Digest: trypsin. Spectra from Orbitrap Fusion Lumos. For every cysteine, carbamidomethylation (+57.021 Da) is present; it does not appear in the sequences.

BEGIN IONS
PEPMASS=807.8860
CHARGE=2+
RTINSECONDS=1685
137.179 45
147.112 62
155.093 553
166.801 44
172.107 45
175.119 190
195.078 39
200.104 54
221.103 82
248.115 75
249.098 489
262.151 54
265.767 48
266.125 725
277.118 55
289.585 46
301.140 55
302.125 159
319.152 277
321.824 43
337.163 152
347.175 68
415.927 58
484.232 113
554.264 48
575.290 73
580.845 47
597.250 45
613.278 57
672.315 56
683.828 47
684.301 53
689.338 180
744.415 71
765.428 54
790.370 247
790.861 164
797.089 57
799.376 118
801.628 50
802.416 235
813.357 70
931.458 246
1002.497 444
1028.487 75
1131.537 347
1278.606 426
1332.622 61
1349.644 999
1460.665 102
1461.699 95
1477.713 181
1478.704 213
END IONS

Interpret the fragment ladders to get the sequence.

Precursor: m/z 807.8860; charge: 2+; neutral mass: 1613.757 Da.

Reading from the C-terminal end, the y series starts at water plus a proton (19.018):
y1 175.119: +156.101 = R
y2 262.151: +87.032 = S
y ion 575.290: +313.139 = a gap of unknown composition
y ion 689.338: +114.048 = N
y ion 802.416: +113.078 = L/I
y ion 931.458: +129.042 = E
y ion 1002.497: +71.039 = A
y ion 1131.537: +129.040 = E
y ion 1278.606: +147.069 = F
y ion 1349.644: +71.038 = A
y ion 1477.713: +128.069 = Q
Delta (MH+ - last y): 137.05 = H

The b ladder begins at 1.007 (a proton) and is read from the N-terminus:
b2 266.125: +265.118 = a gap that could be H + Q
b3 337.163: +71.038 = A
b4 484.232: +147.069 = F
b5 613.278: +129.046 = E
b6 684.301: +71.023 = A
b7 813.357: +129.056 = E

These steps get as far as HQAFEAELN<313.139>SR, leaving the gaps open. L = Leu or Ile.

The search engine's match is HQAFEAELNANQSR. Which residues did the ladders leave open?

ANQ accounts for the 313.139 gap (calc. 313.139).
The peptide's calculated mass is 1613.755 Da.

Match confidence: 99%
Annotation:
1349.644	y12
266.125	b2
249.098	b2-NH3
1002.497	y9
1278.606	y11
1131.537	y10
319.152	b3-H2O
931.458	y8
802.416	y7
175.119	y1
1477.713	y13
689.338	y6
337.163	b3
799.376	precursor-NH3^2
484.232	b4
1460.665	y13-NH3
248.115	b2-H2O
575.290	y5
813.357	b7
1332.622	y12-NH3
613.278	b5
672.315	y6-NH3
277.118	FE internal
200.104	QA internal
262.151	y2
684.301	b6
172.107	QA-CO internal